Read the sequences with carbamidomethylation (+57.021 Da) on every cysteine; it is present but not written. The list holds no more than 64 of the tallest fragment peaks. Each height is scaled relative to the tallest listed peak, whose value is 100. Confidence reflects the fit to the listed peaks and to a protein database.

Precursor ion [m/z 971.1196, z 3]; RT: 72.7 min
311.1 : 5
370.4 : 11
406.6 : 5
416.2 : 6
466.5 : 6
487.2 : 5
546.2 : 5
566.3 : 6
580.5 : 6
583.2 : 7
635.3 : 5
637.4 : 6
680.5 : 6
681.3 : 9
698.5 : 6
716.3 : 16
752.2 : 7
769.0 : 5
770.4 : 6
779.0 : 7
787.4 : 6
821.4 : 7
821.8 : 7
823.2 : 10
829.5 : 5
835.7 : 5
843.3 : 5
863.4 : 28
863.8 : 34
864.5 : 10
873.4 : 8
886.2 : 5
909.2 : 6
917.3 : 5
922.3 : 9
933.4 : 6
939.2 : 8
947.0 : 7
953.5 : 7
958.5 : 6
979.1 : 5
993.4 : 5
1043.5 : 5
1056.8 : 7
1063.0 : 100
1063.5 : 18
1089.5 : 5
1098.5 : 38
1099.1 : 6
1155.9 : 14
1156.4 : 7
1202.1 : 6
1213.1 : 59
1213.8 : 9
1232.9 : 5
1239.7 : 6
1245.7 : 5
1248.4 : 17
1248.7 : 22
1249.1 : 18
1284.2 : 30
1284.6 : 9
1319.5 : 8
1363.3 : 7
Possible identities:
1. VSSAAANDAPADEALTDSEEPREELPAR, probability 0.90
Theoretical neutral mass: 2910.3479 Da
Precursor error: -3.8 ppm
Matched intensity: 46%
Cleavages seen: 10 of 27
From protein: Uncharacterized protein (AB1Y20_006620, A0AB34J0B8)
Residues: 31-58
Taxon: Prymnesium parvum
Identified fragments: {"416.2": "b5+", "487.2": "b6+", "583.2": "b7-H2O+", "716.3": "b8+", "770.4": "b9-NH3+", "787.4": "b9+", "821.4": "y14++", "979.1": "y17++", "1063.0": "y19++", "1098.5": "y20++", "1155.9": "y21++", "1213.1": "y22++", "1248.7": "y23++", "1284.2": "y24++", "1319.5": "y25++", "1363.3": "y26++"}

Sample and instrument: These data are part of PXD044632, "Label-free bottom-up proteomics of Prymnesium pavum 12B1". Organism(s): Prymnesium parvum. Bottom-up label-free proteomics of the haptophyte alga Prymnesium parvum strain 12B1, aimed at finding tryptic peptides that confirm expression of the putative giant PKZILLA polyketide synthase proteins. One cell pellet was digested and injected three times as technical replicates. Sample conditions: strain: 12B1; material: lyophilized cell pellet; extract: tryptic peptides (urea/SDS lysate). Enzyme: trypsin. MS2 spectra: CID, acquired on Orbitrap Fusion. Fragment tolerance: 0.5 m/z.